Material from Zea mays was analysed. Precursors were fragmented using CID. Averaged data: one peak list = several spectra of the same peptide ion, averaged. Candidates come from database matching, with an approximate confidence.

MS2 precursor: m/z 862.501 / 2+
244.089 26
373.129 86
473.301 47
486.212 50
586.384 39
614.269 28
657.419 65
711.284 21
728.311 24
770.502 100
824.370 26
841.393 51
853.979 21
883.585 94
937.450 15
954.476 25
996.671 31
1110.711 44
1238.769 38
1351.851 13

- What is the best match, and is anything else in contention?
  NEEIQNLILALGLGVK
Match confidence: near certain

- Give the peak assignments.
  473.30 y5 | 586.38 y6 | 657.42 y7 | 770.50 y8 | 883.59 y9 | 996.67 y10 | 1110.71 y11 | 1238.77 y12 | 1351.85 y13 | 244.09 b2 | 373.13 b3 | 486.21 b4 | 614.27 b5 | 728.31 b6 | 841.39 b7 | 954.48 b8 | 711.28 b6-NH3 | 824.37 b7-NH3 | 937.45 b8-NH3 | 853.98 p-NH3²⁺

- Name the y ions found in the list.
  y5, y6, y7, y8, y9, y10, y11, y12 and y13.

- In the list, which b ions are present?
  b2, b3, b4, b5, b6, b7 and b8.

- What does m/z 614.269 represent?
  That peak, m/z 614.269, is b5: the first 5 residues (NEEIQ), charge 1+.